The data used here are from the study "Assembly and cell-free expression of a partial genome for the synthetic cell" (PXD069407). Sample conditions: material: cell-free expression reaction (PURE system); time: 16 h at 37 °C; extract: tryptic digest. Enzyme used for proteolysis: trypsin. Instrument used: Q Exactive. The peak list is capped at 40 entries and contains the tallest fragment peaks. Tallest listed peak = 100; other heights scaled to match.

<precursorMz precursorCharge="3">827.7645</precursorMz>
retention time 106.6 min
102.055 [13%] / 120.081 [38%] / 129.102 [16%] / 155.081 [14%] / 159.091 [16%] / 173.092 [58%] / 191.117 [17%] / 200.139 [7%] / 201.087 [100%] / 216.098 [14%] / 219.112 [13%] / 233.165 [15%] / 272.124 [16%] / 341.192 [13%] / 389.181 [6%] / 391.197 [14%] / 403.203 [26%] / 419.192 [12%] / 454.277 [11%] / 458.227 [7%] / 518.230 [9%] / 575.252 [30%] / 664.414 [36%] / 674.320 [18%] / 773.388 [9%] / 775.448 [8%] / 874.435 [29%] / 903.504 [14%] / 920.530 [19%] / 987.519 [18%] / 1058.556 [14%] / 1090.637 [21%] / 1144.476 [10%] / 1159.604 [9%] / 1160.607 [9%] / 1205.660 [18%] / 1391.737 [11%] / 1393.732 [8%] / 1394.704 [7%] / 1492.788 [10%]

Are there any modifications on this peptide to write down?
No.

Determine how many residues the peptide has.
A total of 22 residues.

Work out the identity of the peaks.
m/z 341.192: y3
m/z 454.277: y4
m/z 664.414: y6
m/z 920.530: y8
m/z 1090.637: y10
m/z 1205.660: y11
m/z 1391.737: y12
m/z 1492.788: y13
m/z 201.087: b2
m/z 272.124: b3
m/z 419.192: b4
m/z 129.102: y1-H2O
m/z 775.448: y7-NH3
m/z 903.504: y8-NH3
m/z 173.092: a2
m/z 391.197: a4
m/z 191.117: internal AF-CO
m/z 216.098: internal NT
m/z 219.112: internal AF
m/z 458.227: internal LNTE
m/z 102.055: immonium E
m/z 120.081: immonium F
m/z 159.091: immonium W

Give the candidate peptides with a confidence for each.
AEAFLNTELTWDGIQQPLLGHK
Est. probability: 0.99
Next best: none
Apparently also in the isolation window: IFSFTALTVVGDGNGR/2 at m/z 827.43, with y4 403.203, y5 518.230, y6 575.252, y7 674.320, y8 773.388, y9 874.435, y10 987.519, y11 1058.556, y12 1159.604